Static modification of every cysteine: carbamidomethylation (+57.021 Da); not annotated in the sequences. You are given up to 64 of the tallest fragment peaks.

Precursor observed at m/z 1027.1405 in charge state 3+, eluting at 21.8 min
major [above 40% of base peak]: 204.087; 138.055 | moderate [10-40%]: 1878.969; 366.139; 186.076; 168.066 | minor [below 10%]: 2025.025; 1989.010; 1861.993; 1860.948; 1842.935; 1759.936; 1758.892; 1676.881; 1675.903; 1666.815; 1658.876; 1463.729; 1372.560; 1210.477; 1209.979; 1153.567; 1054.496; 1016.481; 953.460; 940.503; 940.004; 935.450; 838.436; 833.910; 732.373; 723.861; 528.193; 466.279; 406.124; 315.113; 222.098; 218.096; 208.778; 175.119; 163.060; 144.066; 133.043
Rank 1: VLPVN(HexNAc3Hex4Fuc1)VTDYCQLVR - highly likely, 90%
Formula: C128H211N23O61S
Share of listed intensity explained: 85%
Bonds covered: 6 of 13
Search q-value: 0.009
Source protein: Fibrillin-1 (FBN1, P35555)
Position in protein: 444-457
Protein's organism: Homo sapiens
Interpreted peaks:
133.043 → immonium C(cam)
138.055 → oxonium HexNAc fragment
144.066 → oxonium HexNAc fragment
168.066 → oxonium HexNAc-2H2O
175.119 → y1
186.076 → oxonium HexNAc-H2O
204.087 → oxonium HexNAc
366.139 → oxonium HexHexNAc
528.193 → oxonium Hex2HexNAc
723.861 → y12-NH3++
732.373 → y12++
838.436 → y6
935.450 → y7-H2O
940.004 → Y1++
940.503 → Y1++ iso1
953.460 → y7
1054.496 → y8
1153.567 → y9
1463.729 → y12
1675.903 → Y0
1878.969 → Y1
2025.025 → Y1+Fuc

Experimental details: In terms of species, the sample is from Homo sapiens. Experimental condition: strain: HEK293T; material: recombinant protein purified from conditioned medium; genotype: wild type; protein: FBN1 N-terminal fragment. The proteins were cleaved with trypsin. The instrument in this experiment was Q Exactive; ions were fragmented by HCD.